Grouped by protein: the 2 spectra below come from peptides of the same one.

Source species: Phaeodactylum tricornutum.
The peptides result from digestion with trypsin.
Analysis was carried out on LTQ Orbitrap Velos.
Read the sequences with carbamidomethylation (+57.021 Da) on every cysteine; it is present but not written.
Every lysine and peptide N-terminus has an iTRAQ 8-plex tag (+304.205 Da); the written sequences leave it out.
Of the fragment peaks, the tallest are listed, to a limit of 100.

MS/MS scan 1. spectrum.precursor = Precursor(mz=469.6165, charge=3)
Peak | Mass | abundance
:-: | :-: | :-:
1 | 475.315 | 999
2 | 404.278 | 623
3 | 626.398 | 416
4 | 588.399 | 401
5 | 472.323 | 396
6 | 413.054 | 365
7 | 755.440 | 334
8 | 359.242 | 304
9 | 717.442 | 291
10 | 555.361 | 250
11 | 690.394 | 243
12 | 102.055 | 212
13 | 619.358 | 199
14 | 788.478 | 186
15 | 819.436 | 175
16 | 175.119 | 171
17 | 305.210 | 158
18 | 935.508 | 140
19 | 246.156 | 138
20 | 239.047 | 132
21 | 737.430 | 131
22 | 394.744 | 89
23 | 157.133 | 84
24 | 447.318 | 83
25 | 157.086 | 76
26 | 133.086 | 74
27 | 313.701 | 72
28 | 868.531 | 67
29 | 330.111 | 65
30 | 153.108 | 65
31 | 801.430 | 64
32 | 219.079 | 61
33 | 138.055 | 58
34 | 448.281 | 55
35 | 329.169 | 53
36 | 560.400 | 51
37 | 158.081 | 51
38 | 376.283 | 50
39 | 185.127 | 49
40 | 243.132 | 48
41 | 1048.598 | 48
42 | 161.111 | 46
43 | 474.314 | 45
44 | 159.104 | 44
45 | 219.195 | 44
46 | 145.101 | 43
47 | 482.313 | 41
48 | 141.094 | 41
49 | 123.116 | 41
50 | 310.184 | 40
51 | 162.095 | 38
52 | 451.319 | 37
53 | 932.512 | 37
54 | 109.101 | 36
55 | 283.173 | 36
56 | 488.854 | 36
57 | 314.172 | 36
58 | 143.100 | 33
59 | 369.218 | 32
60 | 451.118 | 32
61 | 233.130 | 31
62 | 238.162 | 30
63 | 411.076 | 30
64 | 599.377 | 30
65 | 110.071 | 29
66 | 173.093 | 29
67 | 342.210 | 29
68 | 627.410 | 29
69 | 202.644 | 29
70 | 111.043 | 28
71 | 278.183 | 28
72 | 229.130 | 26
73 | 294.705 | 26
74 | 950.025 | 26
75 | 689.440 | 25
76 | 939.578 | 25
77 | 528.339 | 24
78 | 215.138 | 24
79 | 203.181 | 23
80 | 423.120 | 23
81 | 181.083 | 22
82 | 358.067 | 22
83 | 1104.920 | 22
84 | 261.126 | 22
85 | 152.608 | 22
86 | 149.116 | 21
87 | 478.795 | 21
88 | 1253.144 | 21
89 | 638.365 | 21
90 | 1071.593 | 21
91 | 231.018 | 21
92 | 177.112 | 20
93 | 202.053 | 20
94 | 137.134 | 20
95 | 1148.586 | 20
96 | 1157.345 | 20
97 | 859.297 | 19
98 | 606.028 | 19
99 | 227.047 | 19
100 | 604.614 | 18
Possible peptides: {"VALEAM[Oxidation]ILAR": "99%"}
Fragment assignments:
475.315,b2
404.278,b1
626.398,y6-CH4SO
588.399,b3
472.323,y4
755.440,y7-CH4SO
359.242,y3
717.442,b4
555.361,y5-CH4SO
690.394,y6
102.055,imm(E)
619.358,y5
788.478,b5
819.436,y7
175.119,y1
305.210,intact tag
935.508,b6
246.156,y2
157.133,internal AL-CO
447.318,a2
801.430,y7-H2O
219.079,internal AM[Oxidation]
448.281,precursor-CH4SO+++
560.400,a3
376.283,a1
185.127,internal AL
243.132,internal LE
1048.598,b7
310.184,y5++
932.512,y8
314.172,internal ALE
233.130,internal M[Oxidation]I-CO
342.210,y3-NH3
278.183,y5-CH4SO++
229.130,y2-NH3
215.138,internal LE-CO
261.126,internal M[Oxidation]I

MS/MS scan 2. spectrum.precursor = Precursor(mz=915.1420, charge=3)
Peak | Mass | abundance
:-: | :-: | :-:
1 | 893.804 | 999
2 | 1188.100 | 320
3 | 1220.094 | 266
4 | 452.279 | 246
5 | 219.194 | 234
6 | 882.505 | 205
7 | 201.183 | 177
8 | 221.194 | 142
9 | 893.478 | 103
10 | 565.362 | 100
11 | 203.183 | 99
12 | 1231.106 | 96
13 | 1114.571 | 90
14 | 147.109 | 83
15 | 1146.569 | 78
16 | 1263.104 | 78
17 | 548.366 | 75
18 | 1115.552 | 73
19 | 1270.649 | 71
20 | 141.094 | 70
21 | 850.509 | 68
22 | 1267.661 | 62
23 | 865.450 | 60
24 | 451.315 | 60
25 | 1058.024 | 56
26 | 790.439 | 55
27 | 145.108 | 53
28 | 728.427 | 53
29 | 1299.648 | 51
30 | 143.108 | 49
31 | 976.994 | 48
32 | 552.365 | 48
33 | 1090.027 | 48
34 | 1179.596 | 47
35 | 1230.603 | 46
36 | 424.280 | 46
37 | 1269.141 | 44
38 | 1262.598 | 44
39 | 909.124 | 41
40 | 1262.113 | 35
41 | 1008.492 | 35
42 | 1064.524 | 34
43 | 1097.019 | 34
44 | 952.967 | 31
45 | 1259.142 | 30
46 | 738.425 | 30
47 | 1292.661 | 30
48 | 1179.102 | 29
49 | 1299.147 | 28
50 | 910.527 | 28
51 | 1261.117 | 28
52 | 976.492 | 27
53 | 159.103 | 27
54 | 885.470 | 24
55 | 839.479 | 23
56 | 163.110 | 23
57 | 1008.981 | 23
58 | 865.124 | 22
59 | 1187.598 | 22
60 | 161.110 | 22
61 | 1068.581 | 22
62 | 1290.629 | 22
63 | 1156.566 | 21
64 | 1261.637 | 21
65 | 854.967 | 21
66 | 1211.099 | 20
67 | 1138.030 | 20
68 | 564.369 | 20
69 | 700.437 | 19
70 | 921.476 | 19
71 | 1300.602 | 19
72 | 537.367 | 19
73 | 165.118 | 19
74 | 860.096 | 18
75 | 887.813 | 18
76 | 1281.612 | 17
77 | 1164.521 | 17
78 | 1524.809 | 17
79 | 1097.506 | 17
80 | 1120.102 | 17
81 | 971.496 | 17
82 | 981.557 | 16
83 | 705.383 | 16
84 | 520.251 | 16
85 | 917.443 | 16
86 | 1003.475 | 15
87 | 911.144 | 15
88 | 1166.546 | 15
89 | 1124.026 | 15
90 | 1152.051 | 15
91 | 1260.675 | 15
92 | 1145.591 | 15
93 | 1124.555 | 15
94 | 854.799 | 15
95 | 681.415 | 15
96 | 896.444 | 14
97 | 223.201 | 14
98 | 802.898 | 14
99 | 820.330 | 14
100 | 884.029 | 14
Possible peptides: {"FLYCM[Oxidation]EGINRASAATGETK": "99%"}
Fragment assignments:
893.804,precursor-CH4SO+++
452.279,b1
893.478,y6-NH3
565.362,b2
1114.571,y18-CH4SO++
1146.569,y18++
1270.649,b8-CH4SO
451.315,y1
1058.024,y17-CH4SO++
790.439,y13++
728.427,b3
976.994,y16-CH4SO++ M+1
552.365,y2
1090.027,y17++
424.280,a1
909.124,precursor-H2O+++
1008.492,y16++
952.967,b14++
738.425,y4
910.527,y6
976.492,y16-CH4SO++
839.479,y5
1068.581,y8
854.967,y14++
1138.030,b18-H2O++
700.437,a3
537.367,a2
1164.521,b6
971.496,b5-CH4SO
981.557,y7
705.383,y11++
917.443,b13++
1003.475,b15++
681.415,y3
802.898,b10++

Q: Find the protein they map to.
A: Ribulose bisphosphate carboxylase large chain (rbcL, Q9TK52).

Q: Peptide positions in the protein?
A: FLYCMEGINRASAATGETK (222-240), VALEAMILAR (425-434).

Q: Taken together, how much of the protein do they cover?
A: The sequence coverage is 29 of 490 residues, equal to 6%.